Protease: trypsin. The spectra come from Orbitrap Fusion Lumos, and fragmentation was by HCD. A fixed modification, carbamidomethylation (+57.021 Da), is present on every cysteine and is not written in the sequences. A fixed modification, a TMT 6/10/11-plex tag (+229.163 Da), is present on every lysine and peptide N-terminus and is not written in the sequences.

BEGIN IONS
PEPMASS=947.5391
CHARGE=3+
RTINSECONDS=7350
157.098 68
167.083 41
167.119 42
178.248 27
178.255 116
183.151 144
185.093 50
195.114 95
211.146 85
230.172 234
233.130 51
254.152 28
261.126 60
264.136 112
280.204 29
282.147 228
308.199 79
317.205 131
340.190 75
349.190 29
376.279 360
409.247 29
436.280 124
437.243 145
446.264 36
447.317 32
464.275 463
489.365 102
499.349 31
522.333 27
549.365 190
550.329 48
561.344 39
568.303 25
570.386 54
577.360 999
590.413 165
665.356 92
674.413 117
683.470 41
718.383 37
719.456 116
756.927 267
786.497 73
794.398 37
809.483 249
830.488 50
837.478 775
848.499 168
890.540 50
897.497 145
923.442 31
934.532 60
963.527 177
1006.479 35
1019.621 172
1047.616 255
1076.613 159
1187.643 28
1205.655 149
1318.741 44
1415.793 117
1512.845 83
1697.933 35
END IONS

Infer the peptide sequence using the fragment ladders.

The precursor m/z of 947.5391 at charge 3+ translates to a neutral mass of 2839.595 Da.

Series: y; read from: C-terminus; start: water plus a proton (19.018):
y1 376.279: +357.261 = K(+229.16)
y2 489.365: +113.086 = L/I
y3 590.413: +101.048 = T
y4 719.456: +129.043 = E
y5 848.499: +129.043 = E
y6 963.527: +115.028 = D
y7 1076.613: +113.086 = L/I
y8 1205.655: +129.042 = E
y9 1318.741: +113.086 = L/I
y10 1415.793: +97.052 = P
y11 1512.845: +97.052 = P
From the final y ion to the whole peptide (MH+): 1327.76 = an open gap

b ladder as read from the N-terminus, with a proton (1.007) as the base:
b1 317.205: +316.198 = S with the terminal +229.16
b2 464.275: +147.070 = F
b3 577.360: +113.085 = L/I
b4 674.413: +97.053 = P
b5 837.478: +163.065 = Y
b6 934.532: +97.054 = P
b7 1047.616: +113.084 = L/I

Given the precursor mass, the b ion at 1047.616 and the y ion at 1512.845 break bonds that are 281.15 apart: an open gap

Together the steps give SFLPYPL<gap 281.15>PPLELDEETLK, with each open stretch written as its mass. I and L are not distinguished.

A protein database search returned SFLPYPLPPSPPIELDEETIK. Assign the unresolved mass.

The gap of 281.15 is PPS, calculated 281.138.
The whole peptide comes to 2839.566 Da, against 2839.595 measured.

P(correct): 0.99
Fragment assignments:
  157.098 int. PS-CO
  167.083 int. PS-H2O
  167.119 int. PP-CO
  183.151 int. LP-CO
  185.093 int. PS
  195.114 int. PP
  211.146 int. LP
  230.172 tag ion
  233.130 int. PY-CO
  261.126 int. PY
  264.136 int. PPS-H2O
  282.147 int. PPS
  308.199 int. PLP
  317.205 b1+
  340.190 int. PIE
  376.279 y1+
  436.280 a2+
  437.243 int. PPIE
  446.264 b2-H2O+
  464.275 b2+
  489.365 y2+
  549.365 a3+
  550.329 int. PPIEL
  568.303 int. PIELD
  577.360 b3+
  590.413 y3+
  665.356 int. PPIELD
  674.413 b4+
  719.456 y4+
  756.927 y11++
  809.483 a5+
  830.488 y5-H2O+
  837.478 b5+
  848.499 y5+
  897.497 y14++
  934.532 b6+
  963.527 y6+
  1019.621 a7+
  1047.616 b7+
  1076.613 y7+
  1187.643 y8-H2O+
  1205.655 y8+
  1318.741 y9+
  1415.793 y10+
  1512.845 y11+